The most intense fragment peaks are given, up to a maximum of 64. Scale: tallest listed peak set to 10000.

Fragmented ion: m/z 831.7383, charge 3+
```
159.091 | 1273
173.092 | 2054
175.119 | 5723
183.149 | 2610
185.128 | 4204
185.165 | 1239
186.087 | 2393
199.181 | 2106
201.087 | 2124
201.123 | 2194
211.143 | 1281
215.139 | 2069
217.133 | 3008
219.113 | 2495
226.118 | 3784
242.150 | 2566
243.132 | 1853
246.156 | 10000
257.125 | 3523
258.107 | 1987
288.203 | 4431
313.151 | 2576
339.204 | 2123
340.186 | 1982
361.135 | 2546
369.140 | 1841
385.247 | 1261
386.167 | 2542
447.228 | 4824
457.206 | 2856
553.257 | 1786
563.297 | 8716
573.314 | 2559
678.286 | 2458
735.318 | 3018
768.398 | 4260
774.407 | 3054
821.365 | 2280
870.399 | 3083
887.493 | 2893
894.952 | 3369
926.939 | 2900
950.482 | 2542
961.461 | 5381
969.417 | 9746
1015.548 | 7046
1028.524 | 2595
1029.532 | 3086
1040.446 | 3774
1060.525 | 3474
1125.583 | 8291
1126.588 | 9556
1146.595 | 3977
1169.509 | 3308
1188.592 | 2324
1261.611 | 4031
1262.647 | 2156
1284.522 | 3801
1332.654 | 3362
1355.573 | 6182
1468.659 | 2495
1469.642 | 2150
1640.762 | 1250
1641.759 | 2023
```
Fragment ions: 175.119 y1 +R, 246.156 y2 +A, 678.286 y6, 735.318 y7 +G, 969.417 y9 +PH, 1040.446 y10 +A, 1169.509 y11 +E, 1284.522 y12 +D, 1355.573 y13 +A, 1468.659 y14 +L, 1640.762 y16 +TA, 870.399 y17(2+) +V, 926.939 y18(2+) +I, 257.125 b3 +AGQ, 386.167 b4 +E, 457.206 b5 +A, 369.140 b4-NH3, 553.257 b6-NH3, 385.247 AIVT internal, 1641.759 y16 iso1
Best candidate: AGQEALAIVTALADEAPHGGEMDAR
Match confidence: confident
Modified residues: none
Chemical formula: C104H169N31O38S
Backbone bonds with an ion: 16 of 24
Protein: PD-(D/E)XK endonuclease-like domain-containing protein (SPO3872, Q5LLQ0)
Species: Ruegeria pomeroyi
Measured neutral mass: 2492.193 Da
Order taken from the database: A1-Q3, L6-A7, T10-A11, P17-H18, G20-D23

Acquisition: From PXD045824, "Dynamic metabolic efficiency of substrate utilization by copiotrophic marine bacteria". Organisms in this study: Alteromonas macleodii and Ruegeria pomeroyi DSS-3. Conditions of this sample: strain: DSS-3; material: cells; medium: acetate. Protein cleavage by trypsin. For these measurements the instrument was Orbitrap Fusion.